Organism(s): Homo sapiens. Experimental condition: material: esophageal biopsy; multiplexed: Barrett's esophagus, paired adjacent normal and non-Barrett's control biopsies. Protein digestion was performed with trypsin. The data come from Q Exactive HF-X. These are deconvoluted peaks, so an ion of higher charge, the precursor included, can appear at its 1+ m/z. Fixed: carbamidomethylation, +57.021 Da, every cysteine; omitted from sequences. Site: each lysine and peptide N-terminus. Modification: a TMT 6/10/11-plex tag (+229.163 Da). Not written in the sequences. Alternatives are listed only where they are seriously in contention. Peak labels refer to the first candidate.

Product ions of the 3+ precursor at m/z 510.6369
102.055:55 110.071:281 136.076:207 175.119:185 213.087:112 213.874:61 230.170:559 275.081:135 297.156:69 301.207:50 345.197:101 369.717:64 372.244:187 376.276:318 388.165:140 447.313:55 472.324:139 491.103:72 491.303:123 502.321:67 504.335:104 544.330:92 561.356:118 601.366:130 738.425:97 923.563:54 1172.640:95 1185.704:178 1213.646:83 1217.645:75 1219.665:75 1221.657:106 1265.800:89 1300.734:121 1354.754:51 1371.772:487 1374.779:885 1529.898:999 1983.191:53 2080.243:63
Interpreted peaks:
376.276,y1+ +K
1185.704,y6+
345.197,b1+ +D
1529.898,p+
230.170,tag ion
Best candidate: DFSSMKK, 0.80
Neutral mass: 1528.889 Da